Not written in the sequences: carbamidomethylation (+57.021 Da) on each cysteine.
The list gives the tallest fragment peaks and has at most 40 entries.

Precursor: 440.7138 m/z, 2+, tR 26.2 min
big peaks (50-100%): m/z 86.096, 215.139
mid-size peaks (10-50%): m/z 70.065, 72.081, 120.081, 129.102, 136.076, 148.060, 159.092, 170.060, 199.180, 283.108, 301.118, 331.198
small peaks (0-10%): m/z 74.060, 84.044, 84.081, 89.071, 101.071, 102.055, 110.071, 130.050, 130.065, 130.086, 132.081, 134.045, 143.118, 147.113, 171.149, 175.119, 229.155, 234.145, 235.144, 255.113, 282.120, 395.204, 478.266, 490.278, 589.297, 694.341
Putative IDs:
  WSEFPSK, very high
PTMs: none | Calculated monoisotopic mass: 879.4127 Da | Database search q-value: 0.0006 | Precursor neutral mass: 879.413 Da
Explained peaks: 147.11 -> y1, 234.15 -> y2, 331.20 -> y3, 478.27 -> y4, 694.34 -> y6, 129.10 -> y1-H2O, 130.09 -> y1-NH3, 589.30 -> y5-H2O, 70.07 -> imm. P, 84.04 -> imm. E-H2O, 84.08 -> imm. K-NH3, 102.06 -> imm. E, 120.08 -> imm. F, 159.09 -> imm. W

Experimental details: Recorded for this sample: organism: Arabidopsis thaliana; strain: Columbia; material: leaf apoplastic fluid; genotype: wild type; extract: Lys-C/trypsin digest. Digest: trypsin. The mass spectrometer used was Q Exactive, with HCD as the fragmentation method.